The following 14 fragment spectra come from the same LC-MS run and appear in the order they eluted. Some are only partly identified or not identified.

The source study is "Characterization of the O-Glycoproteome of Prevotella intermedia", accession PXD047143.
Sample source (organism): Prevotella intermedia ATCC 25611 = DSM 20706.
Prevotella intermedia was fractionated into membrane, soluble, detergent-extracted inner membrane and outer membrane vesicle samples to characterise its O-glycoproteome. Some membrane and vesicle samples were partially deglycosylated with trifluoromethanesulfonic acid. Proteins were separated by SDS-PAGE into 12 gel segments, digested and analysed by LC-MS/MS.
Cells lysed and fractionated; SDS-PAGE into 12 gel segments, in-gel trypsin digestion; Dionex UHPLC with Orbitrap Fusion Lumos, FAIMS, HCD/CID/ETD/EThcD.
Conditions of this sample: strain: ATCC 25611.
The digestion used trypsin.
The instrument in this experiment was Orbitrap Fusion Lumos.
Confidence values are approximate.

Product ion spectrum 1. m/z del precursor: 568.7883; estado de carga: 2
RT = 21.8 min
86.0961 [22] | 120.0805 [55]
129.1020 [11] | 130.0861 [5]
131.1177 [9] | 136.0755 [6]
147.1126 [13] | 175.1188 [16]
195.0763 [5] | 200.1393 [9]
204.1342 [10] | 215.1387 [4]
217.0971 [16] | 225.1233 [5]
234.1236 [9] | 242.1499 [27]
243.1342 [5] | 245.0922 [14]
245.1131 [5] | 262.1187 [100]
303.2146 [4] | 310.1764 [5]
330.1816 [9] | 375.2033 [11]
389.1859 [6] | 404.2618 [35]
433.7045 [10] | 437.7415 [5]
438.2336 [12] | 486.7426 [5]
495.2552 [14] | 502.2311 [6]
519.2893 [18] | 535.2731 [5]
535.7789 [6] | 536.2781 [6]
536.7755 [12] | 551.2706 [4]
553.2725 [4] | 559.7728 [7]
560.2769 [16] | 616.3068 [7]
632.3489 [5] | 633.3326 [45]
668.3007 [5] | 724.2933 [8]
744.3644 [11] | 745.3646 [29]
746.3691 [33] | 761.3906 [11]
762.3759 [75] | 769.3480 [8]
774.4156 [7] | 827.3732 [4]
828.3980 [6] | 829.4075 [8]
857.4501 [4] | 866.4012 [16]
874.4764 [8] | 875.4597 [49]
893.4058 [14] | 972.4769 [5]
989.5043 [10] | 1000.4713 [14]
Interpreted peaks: 175.1188 is y1 +R | 303.2146 is y2 +K | 404.2618 is y3 +T | 519.2893 is y4 +N[+0.9840] | 633.3326 is y5 +N | 762.3759 is y6 +E | 875.4597 is y7 +I | 438.2336 is y7 2+ | 989.5043 is y8 +N | 495.2552 is y8 2+ | 262.1187 is b2 +FN | 375.2033 is b3 +I | 616.3068 is y5-NH3 | 744.3644 is y6-H2O | 857.4501 is y7-H2O | 972.4769 is y8-NH3 | 486.7426 is y8-NH3 2+ | 245.0922 is b2-NH3 | 234.1236 is a2 | 560.2769 is parent-NH3 2+ | 215.1387 is IE-CO internal | 225.1233 is IE-H2O internal | 243.1342 is IE internal | 86.0961 is imm L/I | 120.0805 is imm F
Peptide call: FNIENN[+0.9840]TKR - high
Explained intensity: 59%; Neutral mass: 1135.562 Da; Order not fixed by the main ion series: none

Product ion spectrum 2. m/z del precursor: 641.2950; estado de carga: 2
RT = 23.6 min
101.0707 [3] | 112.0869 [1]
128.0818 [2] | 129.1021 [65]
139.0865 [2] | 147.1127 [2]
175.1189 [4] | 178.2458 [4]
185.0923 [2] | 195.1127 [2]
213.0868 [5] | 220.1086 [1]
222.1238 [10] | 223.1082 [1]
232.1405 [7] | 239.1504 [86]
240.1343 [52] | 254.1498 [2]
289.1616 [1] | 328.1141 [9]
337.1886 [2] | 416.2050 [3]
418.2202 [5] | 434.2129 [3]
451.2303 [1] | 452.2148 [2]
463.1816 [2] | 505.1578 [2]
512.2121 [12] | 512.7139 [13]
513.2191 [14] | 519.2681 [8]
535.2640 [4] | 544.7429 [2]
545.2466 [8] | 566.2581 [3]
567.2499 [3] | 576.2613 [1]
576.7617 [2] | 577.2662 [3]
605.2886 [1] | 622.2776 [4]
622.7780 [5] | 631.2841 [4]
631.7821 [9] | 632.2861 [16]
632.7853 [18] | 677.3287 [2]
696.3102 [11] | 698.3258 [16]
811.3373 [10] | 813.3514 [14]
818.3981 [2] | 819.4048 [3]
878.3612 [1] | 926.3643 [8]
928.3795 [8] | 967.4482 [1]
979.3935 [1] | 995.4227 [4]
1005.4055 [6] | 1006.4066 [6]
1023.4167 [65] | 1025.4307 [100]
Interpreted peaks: 175.1189 is y1 +R | 232.1405 is y2 +G | 434.2129 is y3 +W[+15.9949] | 535.2640 is y4 +T | 698.3258 is y5 +Y | 813.3514 is y6 +D | 928.3795 is y7 +D | 1025.4307 is y8 +P | 513.2191 is y8 2+ | 577.2662 is y9 2+ +K | 416.2050 is y3-H2O | 239.1504 is b2-H2O | 240.1343 is b2-NH3 | 337.1886 is b3-NH3 | 451.2303 is b4-H2O | 452.2148 is b4-NH3 | 566.2581 is b5-H2O | 101.0707 is a1 | 632.2861 is parent-H2O 2+ | 632.7853 is parent-NH3 2+ | 185.0923 is PD-CO internal | 213.0868 is PD internal | 328.1141 is PDD internal | 112.0869 is imm R-NH3
Peptide call: QKPDDYTW[+15.9949]GR - medium
Neutral mass: 1280.575 Da

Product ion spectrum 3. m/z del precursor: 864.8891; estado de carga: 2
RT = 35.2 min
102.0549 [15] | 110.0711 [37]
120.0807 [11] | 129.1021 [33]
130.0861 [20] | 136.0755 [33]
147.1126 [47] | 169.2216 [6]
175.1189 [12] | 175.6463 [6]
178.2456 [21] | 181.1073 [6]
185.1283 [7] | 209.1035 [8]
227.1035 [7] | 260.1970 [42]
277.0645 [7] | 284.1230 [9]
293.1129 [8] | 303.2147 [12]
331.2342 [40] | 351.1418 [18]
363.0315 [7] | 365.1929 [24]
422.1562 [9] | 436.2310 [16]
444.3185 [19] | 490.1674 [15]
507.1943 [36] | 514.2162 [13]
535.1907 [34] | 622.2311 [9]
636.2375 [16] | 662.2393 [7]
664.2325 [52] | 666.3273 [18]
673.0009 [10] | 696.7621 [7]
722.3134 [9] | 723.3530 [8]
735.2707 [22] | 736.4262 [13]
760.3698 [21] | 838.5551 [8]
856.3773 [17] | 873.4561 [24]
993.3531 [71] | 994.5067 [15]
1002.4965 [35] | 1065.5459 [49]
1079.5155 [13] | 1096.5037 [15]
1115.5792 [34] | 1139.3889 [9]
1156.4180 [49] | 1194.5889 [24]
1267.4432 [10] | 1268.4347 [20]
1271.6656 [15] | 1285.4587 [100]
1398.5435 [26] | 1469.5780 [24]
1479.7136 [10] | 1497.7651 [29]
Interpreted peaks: 147.1126 is y1 +K | 260.1970 is y2 +L | 331.2342 is y3 +A | 444.3185 is y4 +I | 736.4262 is y6 +YE | 994.5067 is y8 +EE | 1065.5459 is y9 +A | 1194.5889 is y10 +E | 666.3273 is y11 2+ +H | 723.3530 is y12 2+ +N | 535.1907 is b5 | 664.2325 is b6 +E | 735.2707 is b7 +A | 993.3531 is b9 +EE | 1156.4180 is b10 +Y | 1285.4587 is b11 +E | 1398.5435 is b12 +I | 1469.5780 is b13 +A | 129.1021 is y1-H2O | 130.0861 is y1-NH3 | 1139.3889 is b10-NH3 | 1267.4432 is b11-H2O | 1268.4347 is b11-NH3 | 507.1943 is a5 | 636.2375 is a6 | 856.3773 is parent-NH3 2+ | 185.1283 is IA internal | 293.1129 is EY internal | 422.1562 is EEY internal | 102.0549 is imm E | 110.0711 is imm H | 136.0755 is imm Y
Peptide call: GN[-17.0265]ENHEAEEYEIALK - medium / GNEN[-17.0265]HEAEEYEIALK - very low
Localization is not certain.
Neutral mass: 1727.764 Da

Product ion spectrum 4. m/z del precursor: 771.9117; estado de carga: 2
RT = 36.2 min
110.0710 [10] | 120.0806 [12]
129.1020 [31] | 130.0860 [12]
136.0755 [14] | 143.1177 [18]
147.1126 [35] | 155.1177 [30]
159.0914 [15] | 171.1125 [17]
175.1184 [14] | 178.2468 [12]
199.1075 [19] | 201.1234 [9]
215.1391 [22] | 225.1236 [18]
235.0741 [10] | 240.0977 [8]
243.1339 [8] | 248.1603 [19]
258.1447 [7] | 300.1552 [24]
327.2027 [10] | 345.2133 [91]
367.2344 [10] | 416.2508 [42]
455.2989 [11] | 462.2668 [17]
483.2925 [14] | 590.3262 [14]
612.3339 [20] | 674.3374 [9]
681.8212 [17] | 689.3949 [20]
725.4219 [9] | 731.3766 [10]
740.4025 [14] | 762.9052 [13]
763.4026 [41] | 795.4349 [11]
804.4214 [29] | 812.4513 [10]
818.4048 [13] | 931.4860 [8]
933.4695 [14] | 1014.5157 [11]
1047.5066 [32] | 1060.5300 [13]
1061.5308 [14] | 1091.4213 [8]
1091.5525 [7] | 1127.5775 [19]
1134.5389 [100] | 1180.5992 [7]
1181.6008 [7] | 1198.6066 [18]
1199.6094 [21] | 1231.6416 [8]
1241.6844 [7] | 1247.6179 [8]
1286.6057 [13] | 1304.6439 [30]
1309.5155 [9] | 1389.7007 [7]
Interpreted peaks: 147.1126 is y1 +K | 248.1603 is y2 +T | 345.2133 is y3 +P | 416.2508 is y4 +A | 731.3766 is y6 +WE | 818.4048 is y7 +S | 931.4860 is y8 +L | 1060.5300 is y9 +E | 155.1177 is b1 +[+26.0157]-K | 483.2925 is b5 | 612.3339 is b6 +E | 725.4219 is b7 +L | 812.4513 is b8 +S | 1127.5775 is b10 +WE | 1198.6066 is b11 +A | 129.1020 is y1-H2O | 130.0860 is y1-NH3 | 327.2027 is y3-H2O | 1180.5992 is b11-H2O | 455.2989 is a5 | 762.9052 is parent-H2O 2+ | 763.4026 is parent-NH3 2+ | 143.1177 is GI-CO internal | 171.1125 is GI internal | 199.1075 is PT internal | 201.1234 is LS internal | 215.1391 is IE-CO internal | 225.1236 is IE-H2O internal | 243.1339 is IE internal | 300.1552 is GIE internal | 159.0914 is imm W | 1061.5308 is y9 M+1 | 1181.6008 is b11-H2O M+1 | 1199.6094 is b11 M+1
Peptide call: [+26.0157]-KGTGIELSWEAPTK - low / [+26.0157]-KGTGIEISWEAPTK - low
Leucine and isoleucine cannot be told apart here.
Neutral mass: 1541.809 Da

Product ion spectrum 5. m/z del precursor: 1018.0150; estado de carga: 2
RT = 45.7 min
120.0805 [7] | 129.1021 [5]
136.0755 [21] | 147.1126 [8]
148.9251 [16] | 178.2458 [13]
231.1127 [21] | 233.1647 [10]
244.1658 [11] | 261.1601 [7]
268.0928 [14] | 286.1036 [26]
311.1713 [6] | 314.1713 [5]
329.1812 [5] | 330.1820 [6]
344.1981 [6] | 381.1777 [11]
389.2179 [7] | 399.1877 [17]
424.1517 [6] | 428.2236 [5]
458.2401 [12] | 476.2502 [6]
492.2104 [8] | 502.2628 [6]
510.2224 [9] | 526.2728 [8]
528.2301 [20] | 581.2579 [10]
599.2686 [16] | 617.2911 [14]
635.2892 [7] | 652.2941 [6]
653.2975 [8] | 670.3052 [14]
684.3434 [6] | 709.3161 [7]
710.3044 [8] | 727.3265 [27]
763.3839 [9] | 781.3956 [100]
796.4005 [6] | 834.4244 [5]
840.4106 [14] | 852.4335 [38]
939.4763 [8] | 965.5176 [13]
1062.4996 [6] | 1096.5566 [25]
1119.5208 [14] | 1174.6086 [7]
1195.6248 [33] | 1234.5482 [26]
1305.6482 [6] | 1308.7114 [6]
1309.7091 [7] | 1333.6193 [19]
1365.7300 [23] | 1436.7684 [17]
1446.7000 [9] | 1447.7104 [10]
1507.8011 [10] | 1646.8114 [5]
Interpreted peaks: 147.1126 is y1 +K | 526.2728 is y5 | 684.3434 is y7 +GT | 781.3956 is y8 +P | 852.4335 is y9 +A | 965.5176 is y10 +L | 1096.5566 is y11 +M | 1195.6248 is y12 +V | 1308.7114 is y13 +I | 1365.7300 is y14 +G | 1436.7684 is y15 +A | 1507.8011 is y16 +A | 286.1036 is b2 +[+42.0106]-EN | 399.1877 is b3 +L | 528.2301 is b4 +E | 599.2686 is b5 +A | 670.3052 is b6 +A | 727.3265 is b7 +G | 840.4106 is b8 +I | 939.4763 is b9 +V | 129.1021 is y1-H2O | 763.3839 is y8-H2O | 834.4244 is y9-H2O | 268.0928 is b2-H2O | 381.1777 is b3-H2O | 510.2224 is b4-H2O | 581.2579 is b5-H2O | 652.2941 is b6-H2O | 709.3161 is b7-H2O | 710.3044 is b7-NH3 | 314.1713 is LEA internal | 344.1981 is IVM internal | 1309.7091 is y13 M+1
Peptide call: [+42.0106]-ENLEAAGIVMLAPGTGQGHK - fairly high
Explained intensity: 63%; Neutral mass: 2034.015 Da; Order not fixed by the main ion series: E1-N2, G14-T15, G16-H19

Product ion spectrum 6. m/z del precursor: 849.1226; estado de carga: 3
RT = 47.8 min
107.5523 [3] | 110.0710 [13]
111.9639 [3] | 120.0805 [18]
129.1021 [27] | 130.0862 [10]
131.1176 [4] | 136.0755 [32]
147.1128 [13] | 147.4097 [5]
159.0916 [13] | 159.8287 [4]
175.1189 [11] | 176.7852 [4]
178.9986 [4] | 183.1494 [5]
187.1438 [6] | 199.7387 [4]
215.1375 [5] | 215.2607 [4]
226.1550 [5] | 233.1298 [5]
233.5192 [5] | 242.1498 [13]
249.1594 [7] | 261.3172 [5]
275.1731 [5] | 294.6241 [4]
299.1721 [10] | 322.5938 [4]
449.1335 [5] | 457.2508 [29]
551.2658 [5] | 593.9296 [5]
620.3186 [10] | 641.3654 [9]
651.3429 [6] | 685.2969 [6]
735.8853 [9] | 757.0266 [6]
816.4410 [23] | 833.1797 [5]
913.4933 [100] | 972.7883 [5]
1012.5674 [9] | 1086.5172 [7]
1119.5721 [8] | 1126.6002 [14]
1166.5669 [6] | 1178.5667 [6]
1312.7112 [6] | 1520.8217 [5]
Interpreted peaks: 175.1189 is y1 +R | 620.3186 is y6 | 816.4410 is y8 +PV | 913.4933 is y9 +P | 457.2508 is y9 2+ | 1012.5674 is y10 +V | 1126.6002 is y11 +N | 1312.7112 is y13 +SV | 242.1498 is b2 +LQ | 299.1721 is b3 +G | 1119.5721 is b10 | 651.3429 is b12-H2O 2+ | 187.1438 is LT-CO internal | 215.1375 is LT internal | 120.0805 is imm F
Peptide call: LQGLTFDKDTISVNVPPVGAVSMR as its M+1 isotope - fairly high
Explained intensity: 50%; Neutral mass: 2544.346 Da (M+1 peak); Order not fixed by the main ion series: L1-Q2, L4-T10, S12-V13, P17-V18, G19-M23

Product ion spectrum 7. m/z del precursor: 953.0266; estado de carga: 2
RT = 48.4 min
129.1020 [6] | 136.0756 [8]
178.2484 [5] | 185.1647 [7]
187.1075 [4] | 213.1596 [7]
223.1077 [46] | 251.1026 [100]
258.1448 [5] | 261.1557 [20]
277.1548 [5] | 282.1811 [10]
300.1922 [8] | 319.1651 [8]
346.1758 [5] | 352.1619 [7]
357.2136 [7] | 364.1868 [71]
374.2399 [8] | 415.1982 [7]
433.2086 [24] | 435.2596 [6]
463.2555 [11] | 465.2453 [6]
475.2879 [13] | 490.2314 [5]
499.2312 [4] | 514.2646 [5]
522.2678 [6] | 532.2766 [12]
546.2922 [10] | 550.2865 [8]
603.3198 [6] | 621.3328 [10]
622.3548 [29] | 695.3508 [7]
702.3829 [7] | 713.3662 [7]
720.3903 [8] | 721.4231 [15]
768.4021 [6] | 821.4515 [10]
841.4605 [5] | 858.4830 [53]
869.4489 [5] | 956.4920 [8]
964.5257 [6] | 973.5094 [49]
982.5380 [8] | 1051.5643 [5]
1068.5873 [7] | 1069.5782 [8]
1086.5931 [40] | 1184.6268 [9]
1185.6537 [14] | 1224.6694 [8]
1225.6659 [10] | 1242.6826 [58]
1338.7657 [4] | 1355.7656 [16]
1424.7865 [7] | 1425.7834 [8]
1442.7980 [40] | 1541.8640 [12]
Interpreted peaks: 261.1557 is y2 +NK | 374.2399 is y3 +L | 475.2879 is y4 +T | 622.3548 is y5 +F | 721.4231 is y6 +V | 858.4830 is y7 +H | 973.5094 is y8 +N[+0.9840] | 1086.5931 is y9 +L | 1185.6537 is y10 +V | 1242.6826 is y11 +G | 1355.7656 is y12 +L | 1442.7980 is y13 +S | 1541.8640 is y14 +V | 251.1026 is b2 +SY | 364.1868 is b3 +I | 463.2555 is b4 +V | 550.2865 is b5 +S | 720.3903 is b7 +LG | 1184.6268 is b11 | 129.1020 is y1-H2O | 357.2136 is y3-NH3 | 841.4605 is y7-NH3 | 1068.5873 is y9-H2O | 1224.6694 is y11-H2O | 1225.6659 is y11-NH3 | 1424.7865 is y13-H2O | 1425.7834 is y13-NH3 | 346.1758 is b3-H2O | 532.2766 is b5-H2O | 702.3829 is b7-H2O | 223.1077 is a2 | 435.2596 is a4 | 185.1647 is IV-CO internal | 187.1075 is VS internal | 213.1596 is IV internal | 258.1448 is SLG internal | 277.1548 is YI internal | 282.1811 is IVS-H2O internal | 300.1922 is IVS internal | 352.1619 is N[+0.9840]HV internal | 465.2453 is VLN[+0.9840]H internal | 499.2312 is N[+0.9840]HVF internal | 136.0756 is imm Y
Peptide call: SYIVSLGVLN[+0.9840]HVFTLNK - high
Explained intensity: 83%; Neutral mass: 1904.039 Da; Order not fixed by the main ion series: S1-Y2, N16-K17

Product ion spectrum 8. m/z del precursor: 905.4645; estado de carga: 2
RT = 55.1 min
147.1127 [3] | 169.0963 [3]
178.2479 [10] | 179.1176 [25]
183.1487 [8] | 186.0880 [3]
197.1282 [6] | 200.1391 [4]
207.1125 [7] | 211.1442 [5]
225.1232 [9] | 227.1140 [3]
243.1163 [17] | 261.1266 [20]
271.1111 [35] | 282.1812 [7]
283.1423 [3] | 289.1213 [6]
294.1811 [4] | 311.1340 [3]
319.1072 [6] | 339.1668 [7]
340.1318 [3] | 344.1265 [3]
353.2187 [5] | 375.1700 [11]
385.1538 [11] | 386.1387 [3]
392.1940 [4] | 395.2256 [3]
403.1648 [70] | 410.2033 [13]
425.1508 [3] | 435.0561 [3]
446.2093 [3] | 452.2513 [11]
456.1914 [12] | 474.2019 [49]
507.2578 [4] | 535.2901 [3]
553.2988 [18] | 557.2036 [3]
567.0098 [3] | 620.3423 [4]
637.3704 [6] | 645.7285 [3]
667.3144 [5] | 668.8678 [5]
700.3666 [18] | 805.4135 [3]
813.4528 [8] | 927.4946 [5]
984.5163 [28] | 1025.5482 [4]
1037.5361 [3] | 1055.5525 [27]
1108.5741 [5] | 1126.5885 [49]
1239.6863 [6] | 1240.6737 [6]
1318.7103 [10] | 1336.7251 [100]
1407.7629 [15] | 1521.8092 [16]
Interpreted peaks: 147.1127 is y1 +K | 294.1811 is y2 +F | 395.2256 is y3 +T | 452.2513 is y4 +G | 553.2988 is y5 +T | 700.3666 is y6 +F | 813.4528 is y7 +L | 927.4946 is y8 +N | 984.5163 is y9 +G | 1055.5525 is y10 +A | 1126.5885 is y11 +A | 620.3423 is y12 2+ +I | 1336.7251 is y13 +P | 668.8678 is y13 2+ | 1407.7629 is y14 +A | 1521.8092 is y15 +N | 289.1213 is b2 +[+42.0106]-M[+15.9949]V | 403.1648 is b3 +N | 474.2019 is b4 +A | 535.2901 is y5-H2O | 1037.5361 is y10-H2O | 1108.5741 is y11-H2O | 1318.7103 is y13-H2O | 225.1232 is b2-CH4SO | 271.1111 is b2-H2O | 339.1668 is b3-CH4SO | 385.1538 is b3-H2O | 386.1387 is b3-NH3 | 410.2033 is b4-CH4SO | 456.1914 is b4-H2O | 507.2578 is b5-CH4SO | 667.3144 is b6-NH3 | 261.1266 is a2 | 375.1700 is a3 | 446.2093 is a4 | 169.0963 is AP internal | 183.1487 is PI-CO internal | 186.0880 is NA internal | 211.1442 is PI internal | 282.1812 is API internal | 283.1423 is NAP internal | 353.2187 is APIA internal
Peptide call: [+42.0106]-M[+15.9949]VNAPIAAGNLFTGTFK - medium
Neutral mass: 1808.914 Da

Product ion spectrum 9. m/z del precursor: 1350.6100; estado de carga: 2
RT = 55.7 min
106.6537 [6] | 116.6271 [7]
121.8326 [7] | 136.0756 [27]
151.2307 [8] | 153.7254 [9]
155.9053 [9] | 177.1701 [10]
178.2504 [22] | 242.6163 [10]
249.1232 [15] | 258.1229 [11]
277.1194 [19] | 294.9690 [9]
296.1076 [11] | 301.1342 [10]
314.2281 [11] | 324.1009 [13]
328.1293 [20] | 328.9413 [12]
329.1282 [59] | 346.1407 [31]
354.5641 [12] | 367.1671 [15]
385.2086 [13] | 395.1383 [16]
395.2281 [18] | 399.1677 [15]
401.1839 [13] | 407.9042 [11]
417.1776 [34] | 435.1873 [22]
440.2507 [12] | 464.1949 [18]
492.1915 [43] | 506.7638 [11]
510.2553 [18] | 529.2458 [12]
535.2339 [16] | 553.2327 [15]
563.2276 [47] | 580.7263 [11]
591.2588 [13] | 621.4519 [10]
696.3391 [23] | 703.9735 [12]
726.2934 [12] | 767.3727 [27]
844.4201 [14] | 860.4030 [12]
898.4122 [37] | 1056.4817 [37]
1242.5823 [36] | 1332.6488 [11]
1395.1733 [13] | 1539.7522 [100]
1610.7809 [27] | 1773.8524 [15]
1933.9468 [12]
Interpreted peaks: 395.2281 is y3 +FTK | 510.2553 is y4 +D | 696.3391 is y5 +W | 767.3727 is y6 +A | 898.4122 is y7 +M | 1056.4817 is y9 +SA | 1242.5823 is y11 +SV | 1539.7522 is y14 +PTV | 1610.7809 is y15 +A | 1773.8524 is y16 +Y | 277.1194 is b2 +EF | 435.1873 is b4 +SA | 346.1407 is b3-H2O | 417.1776 is b4-H2O | 249.1232 is a2 | 258.1229 is AW internal | 296.1076 is C[+57.0215]Y-CO internal | 324.1009 is C[+57.0215]Y internal | 329.1282 is PAC[+57.0215] internal | 385.2086 is PTVS internal | 395.1383 is AC[+57.0215]Y internal | 492.1915 is YPAC[+57.0215] internal | 563.2276 is PAC[+57.0215]YA internal | 136.0756 is imm Y
Peptide call: EFSAYPAC[+57.0215]YAPTVSVSAMAWDFTK as its M+1 isotope - high
Explained intensity: 63%; Neutral mass: 2699.205 Da (M+1 peak); Order not fixed by the main ion series: E1-F2, S3-A4, Y5-C8, P11-V13, S14-V15, S16-A17, F22-K24

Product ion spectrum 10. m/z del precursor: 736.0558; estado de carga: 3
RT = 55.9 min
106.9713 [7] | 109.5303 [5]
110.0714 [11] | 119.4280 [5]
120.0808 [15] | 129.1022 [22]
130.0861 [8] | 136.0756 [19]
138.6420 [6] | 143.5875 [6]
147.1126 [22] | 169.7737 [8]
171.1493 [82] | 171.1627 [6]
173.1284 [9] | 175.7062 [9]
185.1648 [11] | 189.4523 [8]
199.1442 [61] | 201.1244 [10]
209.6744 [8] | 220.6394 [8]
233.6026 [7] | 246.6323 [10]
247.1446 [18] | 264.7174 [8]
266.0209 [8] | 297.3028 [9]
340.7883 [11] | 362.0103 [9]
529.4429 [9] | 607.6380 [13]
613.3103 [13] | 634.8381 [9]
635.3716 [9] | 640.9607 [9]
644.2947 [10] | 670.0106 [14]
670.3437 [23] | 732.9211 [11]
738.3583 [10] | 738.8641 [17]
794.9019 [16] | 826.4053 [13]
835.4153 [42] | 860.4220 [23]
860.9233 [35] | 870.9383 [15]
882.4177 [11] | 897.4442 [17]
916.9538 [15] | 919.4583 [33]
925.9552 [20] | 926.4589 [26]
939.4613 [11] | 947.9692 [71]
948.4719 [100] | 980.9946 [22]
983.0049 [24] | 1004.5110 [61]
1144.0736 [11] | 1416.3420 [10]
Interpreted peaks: 147.1126 is y1 +K | 835.4153 is y15 2+ | 870.9383 is y16 2+ +A | 919.4583 is y17 2+ +P | 947.9692 is y18 2+ +G | 1004.5110 is y19 2+ +I | 670.0106 is y19 3+ | 199.1442 is b2 +VV | 129.1022 is y1-H2O | 130.0861 is y1-NH3 | 826.4053 is y15-H2O 2+ | 939.4613 is y18-NH3 2+ | 171.1493 is a2 | 136.0756 is imm Y | 670.3437 is y19 3+ M+1 | 948.4719 is y18 2+ M+1
Peptide call: VVIGPAPAPITEYELMIAGVK and a calcium ion in place of two protons (+37.947 Da), position not fixed by the fragments - low
Neutral mass: 2205.146 Da

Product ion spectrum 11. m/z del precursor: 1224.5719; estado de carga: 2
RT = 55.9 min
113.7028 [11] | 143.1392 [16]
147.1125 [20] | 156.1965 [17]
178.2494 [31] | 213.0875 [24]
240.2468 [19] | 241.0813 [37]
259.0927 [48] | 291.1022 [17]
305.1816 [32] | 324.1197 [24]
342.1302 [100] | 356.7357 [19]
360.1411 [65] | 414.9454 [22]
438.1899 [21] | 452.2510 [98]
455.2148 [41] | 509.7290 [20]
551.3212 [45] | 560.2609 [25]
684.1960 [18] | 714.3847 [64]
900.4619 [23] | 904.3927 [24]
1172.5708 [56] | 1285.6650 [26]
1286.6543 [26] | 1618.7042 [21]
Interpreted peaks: 147.1125 is y1 +K | 305.1816 is y3 +GT | 452.2510 is y4 +F | 551.3212 is y5 +V | 714.3847 is y6 +Y | 900.4619 is y7 +W | 1172.5708 is y10 +NTG | 1285.6650 is y11 +L | 259.0927 is b2 +[+42.0106]-SE | 360.1411 is b3 +T | 560.2609 is b5 +IS | 904.3927 is b8 +TQD | 241.0813 is b2-H2O | 342.1302 is b3-H2O | 455.2148 is b4-H2O
Peptide call: [+42.0106]-SETISTQDMQLNTGWYVFGTK - fairly high
Explained intensity: 70%; Neutral mass: 2447.129 Da; Order not fixed by the main ion series: S1-E2, I4-S5, T6-D8, M9-Q10, N12-G14, G19-T20

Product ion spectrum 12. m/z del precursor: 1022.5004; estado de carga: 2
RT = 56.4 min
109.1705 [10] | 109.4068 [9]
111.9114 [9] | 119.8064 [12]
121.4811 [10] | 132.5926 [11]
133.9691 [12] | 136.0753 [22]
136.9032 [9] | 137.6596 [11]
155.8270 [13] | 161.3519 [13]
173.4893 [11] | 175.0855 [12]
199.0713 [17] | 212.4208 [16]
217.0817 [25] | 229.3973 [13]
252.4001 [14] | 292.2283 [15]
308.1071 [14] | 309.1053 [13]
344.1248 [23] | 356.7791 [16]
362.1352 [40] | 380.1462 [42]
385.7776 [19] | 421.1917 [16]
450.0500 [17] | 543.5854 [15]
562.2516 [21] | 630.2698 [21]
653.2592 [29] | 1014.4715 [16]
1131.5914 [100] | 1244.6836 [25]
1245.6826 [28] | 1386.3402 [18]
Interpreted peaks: 1131.5914 is y10 | 1244.6836 is y11 +L | 217.0817 is b2 +[+42.0106]-SS | 380.1462 is b3 +Y | 653.2592 is b5 +LC[+57.0215] | 199.0713 is b2-H2O | 362.1352 is b3-H2O | 308.1071 is C[+57.0215]F internal | 421.1917 is LC[+57.0215]F internal | 630.2698 is PTTSNE internal | 136.0753 is imm Y | 1245.6826 is y11 M+1
Peptide call: [+42.0106]-SSYLC[+57.0215]FLPTTSNELLEK - low
Neutral mass: 2042.986 Da

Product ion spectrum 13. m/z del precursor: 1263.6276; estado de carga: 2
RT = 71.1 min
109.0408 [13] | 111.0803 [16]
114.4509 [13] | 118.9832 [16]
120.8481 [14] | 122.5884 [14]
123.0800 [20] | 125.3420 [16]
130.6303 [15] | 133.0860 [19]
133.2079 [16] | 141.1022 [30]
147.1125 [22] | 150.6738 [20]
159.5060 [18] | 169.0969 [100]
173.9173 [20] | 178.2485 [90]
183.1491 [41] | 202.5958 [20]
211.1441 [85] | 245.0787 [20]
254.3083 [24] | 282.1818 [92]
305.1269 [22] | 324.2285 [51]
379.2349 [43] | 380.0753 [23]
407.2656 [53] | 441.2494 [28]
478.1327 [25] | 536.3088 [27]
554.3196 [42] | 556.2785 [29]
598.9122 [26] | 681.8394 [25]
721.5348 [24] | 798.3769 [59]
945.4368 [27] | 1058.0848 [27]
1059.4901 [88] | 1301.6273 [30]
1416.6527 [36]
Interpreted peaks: 147.1125 is y1 +K | 441.2494 is y3 +FF | 556.2785 is y4 +D | 798.3769 is y6 +NQ | 945.4368 is y7 +F | 1059.4901 is y8 +N | 1301.6273 is y10 +EI | 169.0969 is b2 +[+26.0157]-AA | 282.1818 is b3 +I | 379.2349 is b4 +P | 141.1022 is a2 | 324.2285 is IPL internal | 554.3196 is PLLTE internal
Peptide call: [+26.0157]-AAIPLLTEFENEINFNQDFFK - fairly high
Explained intensity: 45%; Neutral mass: 2525.241 Da; Order not fixed by the main ion series: A1-A2, L5-N11, E12-I13, N16-Q17

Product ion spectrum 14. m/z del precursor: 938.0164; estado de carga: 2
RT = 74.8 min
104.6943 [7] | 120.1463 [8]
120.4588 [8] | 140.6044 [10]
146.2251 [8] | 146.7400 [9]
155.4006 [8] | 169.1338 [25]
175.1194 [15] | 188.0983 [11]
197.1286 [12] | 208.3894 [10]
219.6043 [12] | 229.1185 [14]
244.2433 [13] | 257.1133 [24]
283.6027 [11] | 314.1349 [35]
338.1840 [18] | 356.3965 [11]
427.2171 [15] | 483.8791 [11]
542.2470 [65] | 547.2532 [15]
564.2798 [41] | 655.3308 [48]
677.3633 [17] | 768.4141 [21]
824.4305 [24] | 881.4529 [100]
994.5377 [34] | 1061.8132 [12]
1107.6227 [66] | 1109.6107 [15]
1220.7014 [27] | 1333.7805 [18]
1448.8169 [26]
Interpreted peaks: 175.1194 is y1 +R | 338.1840 is y2 +Y | 564.2798 is y4 +PE | 677.3633 is y5 +L | 824.4305 is y6 +F | 881.4529 is y7 +G | 994.5377 is y8 +L | 1107.6227 is y9 +L | 1220.7014 is y10 +L | 1333.7805 is y11 +L | 1448.8169 is y12 +D | 257.1133 is b2 +[+26.0157]-TE | 314.1349 is b3 +G | 427.2171 is b4 +I | 542.2470 is b5 +D | 655.3308 is b6 +L | 768.4141 is b7 +L | 547.2532 is y4-NH3 | 229.1185 is a2
Peptide call: [+26.0157]-TEGIDLLLLGFLPEYR - fairly high
Explained intensity: 76%; Neutral mass: 1874.018 Da; Order not fixed by the main ion series: T1-E2, P13-E14